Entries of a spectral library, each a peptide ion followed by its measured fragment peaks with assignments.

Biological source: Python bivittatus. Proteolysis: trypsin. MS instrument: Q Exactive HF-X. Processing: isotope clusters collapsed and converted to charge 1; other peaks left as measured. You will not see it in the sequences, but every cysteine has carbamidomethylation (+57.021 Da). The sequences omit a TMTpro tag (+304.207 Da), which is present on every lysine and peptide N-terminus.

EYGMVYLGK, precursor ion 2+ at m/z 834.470
110.072;6
120.081;5
136.076;5 <Y immonium>
173.150;3
216.098;4
226.119;6
230.170;36
232.177;4
233.180;9
297.156;7
305.214;23 <tag ion>
323.225;9
325.150;9
340.162;6
388.288;8
406.262;7 <a1>
408.188;6
418.299;4
426.198;25
434.257;37 <b1>
451.320;42 <y1>
477.209;7
495.220;7
508.342;42 <y2>
522.357;4
538.352;31
569.327;4 <a2>
597.320;12 <b2>
609.389;4
621.426;25 <y3>
623.277;3
654.342;18 <b3>
706.443;9
724.432;22
757.387;13 <a4>
772.330;5
784.489;34 <y4>
785.382;43 <b4>
795.471;11
856.456;8 <a5>
883.553;12 <y5>
884.450;42 <b5>
896.516;11
1014.601;4 <y6>
1019.520;6 <a6>
1027.557;6
1047.514;38 <b6>
1071.619;10 <y7>
1140.631;4
1160.597;20 <b7>
1217.617;5 <b8>
1234.681;11 <y8>
1253.716;5
1324.755;7
1363.724;5
1438.770;8
1484.781;4
1494.796;6
1507.797;21
1512.813;100
1667.931;92 <p>
1681.863;4
1699.875;13
1812.958;6
Probability: 0.99

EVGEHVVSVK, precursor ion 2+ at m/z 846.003
175.119;2
230.170;5
233.180;2
305.214;3 <tag ion>
323.225;2
406.262;1 <a1>
434.257;8 <b1>
442.274;1
451.320;13 <y1>
522.267;1
530.305;4
533.325;4 <b2>
550.388;4 <y2>
590.347;2 <b3>
628.338;1
637.420;13 <y3>
691.395;2 <a4>
719.389;9 <b4>
736.489;12 <y4>
828.452;3 <a5>
835.557;5 <y5>
856.448;17 <b5>
927.521;3 <a6>
955.517;14 <b6>
972.615;6 <y6>
1054.585;12 <b7>
1085.564;1
1123.605;5 <b8-H2O>
1141.618;4 <b8>
1148.574;1
1158.680;4 <y8>
1171.606;1
1222.675;5 <b9-H2O>
1240.686;3 <b9>
1257.749;5 <y9>
1386.791;3
1458.825;2
1461.835;3
1512.842;2
1516.857;4
1529.860;21
1534.876;37
1672.987;5
1690.996;100 <p>
2312.152;1
2316.164;7
Probability: 0.99

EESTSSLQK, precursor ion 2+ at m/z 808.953
175.119;3
179.170;1
209.676;2
230.170;9
232.177;2
233.180;5
288.203;2
305.214;6 <tag ion>
323.225;2
388.288;3
406.263;2 <a1>
434.257;7 <b1>
451.320;14 <y1>
558.300;6
562.352;2 <y2-NH3>
563.300;5 <b2>
579.379;7 <y2>
650.331;3 <b3>
692.462;4 <y3>
751.379;3 <b4>
777.387;1
779.495;4 <y4>
820.399;1 <b5-H2O>
838.411;4 <b5>
866.527;4 <y5>
907.433;4 <b6-H2O>
925.443;7 <b6>
967.574;3 <y6>
1010.529;1 <a7>
1020.517;4 <b7-H2O>
1038.527;6 <b7>
1054.606;5 <y7>
1058.438;1
1138.588;1 <a8>
1148.571;1 <b8-H2O>
1166.585;9 <b8>
1183.651;4 <y8>
1184.575;1
1312.689;3
1384.725;2
1387.735;5
1426.743;1
1429.752;1
1438.746;5
1443.760;9
1455.760;37
1460.777;51
1598.884;6
1616.897;100 <p>
Probability: 0.99

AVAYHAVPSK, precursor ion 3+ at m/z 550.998
110.072;100 <H immonium>
120.081;1
136.076;11 <Y immonium>
166.061;2
175.119;2
181.109;2 <int. HA-CO>
207.124;1
209.103;4 <int. HA>
230.170;5
232.177;2
233.180;2
235.119;2
273.135;2 <int. YH-CO>
290.161;2
301.130;1 <int. YH>
305.215;5 <tag ion>
323.225;2
348.256;2 <a1>
352.206;3
357.199;1
372.167;1 <int. AYH>
376.252;6 <b1>
388.288;2
400.734;1
418.299;1
451.320;17 <y1>
474.267;1
475.320;8 <b2>
518.363;2 <a3>
538.352;10 <y2>
539.316;3
546.357;35 <b3>
566.347;4
567.311;2
610.352;7
617.394;2 <y3-H2O>
635.405;57 <y3>
681.426;9 <a4>
703.407;2
709.421;85 <b4>
723.437;3
727.341;1
734.474;6 <y4>
800.461;1
802.490;2
805.511;2 <y5>
818.484;10 <a5>
846.479;54 <b5>
852.476;2
889.521;2 <a6>
917.516;18 <b6>
988.592;2
Probability: 0.99

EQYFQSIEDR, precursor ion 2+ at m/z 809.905
112.087;2 <R-NH3 immonium>
116.071;2
120.081;4 <F immonium>
136.076;2 <Y immonium>
158.092;3 <y1-NH3>
173.128;1
175.119;35 <y1>
198.087;1
201.123;1
230.170;6
232.177;1
233.180;2
273.119;3 <y2-NH3>
276.134;2
290.146;15 <y2>
305.214;3 <tag ion>
384.152;2
402.161;2 <y3-NH3>
406.262;3 <a1>
419.188;2 <y3>
434.257;10 <b1>
439.197;1 <int. QYF>
532.273;2 <y4>
534.321;1 <a2>
562.316;7 <b2>
619.304;4 <y5>
697.384;3 <a3>
725.379;11 <b3>
730.337;2 <y6-NH3>
747.363;2 <y6>
800.901;2 <p-H2O^2>
844.451;2 <a4>
872.447;8 <b4>
889.473;1
894.431;5 <y7>
1000.505;5 <b5>
1057.494;5 <y8>
1069.527;4 <b6-H2O>
1087.537;6 <b6>
1168.529;3 <y9-NH3>
1173.543;1
1182.610;1 <b7-H2O>
1185.554;11 <y9>
1200.619;1 <b7>
1284.553;3
1289.571;7
1314.599;3
1329.666;2 <b8>
1371.617;2
1386.630;3
1389.640;6
1427.654;1 <b9-NH3>
1440.643;8
1443.656;2
1444.673;4
1445.663;12
1457.664;45
1462.680;99
1487.666;8
1492.679;3
1601.781;3
1618.803;100 <p>
Probability: 0.99

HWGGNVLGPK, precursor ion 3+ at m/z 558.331
110.072;7 <H immonium>
155.082;3 <int. GP>
159.092;32 <W immonium>
160.060;3
169.097;2
175.119;2
179.170;1
186.124;2
187.144;2
190.053;1
207.643;3
221.640;4 <b1^2>
229.093;2 <int. GGN>
230.170;7
231.061;2
232.177;2
233.180;3
244.108;2 <int. WG>
248.194;2
251.204;1
301.129;2 <int. WGG>
303.202;2 <y3^2>
305.214;13 <tag ion>
305.674;2 <b2-H2O^2>
322.241;2
323.225;4
370.151;3
380.214;2
388.288;4
398.146;3
414.279;14 <a1>
415.173;4 <int. WGGN>
419.717;2 <b5-H2O^2>
428.221;2
441.270;2
442.274;67 <b1>
451.320;36 <y1>
469.220;2
531.310;2
541.342;7
548.373;41 <y2>
556.317;3
568.316;1
587.384;2 <y3-H2O>
600.359;6 <a2>
605.395;37 <y3>
614.383;4
628.353;16 <b2>
637.384;2
644.394;2
685.374;25 <b3>
715.433;1
718.479;11 <y4>
726.465;1
728.462;1
742.395;41 <b4>
785.437;3
811.417;22
828.443;34 <a5>
839.413;1 <b5-NH3>
856.439;100 <b5>
910.485;12
927.512;19 <a6>
955.507;16 <b6>
Probability: 0.99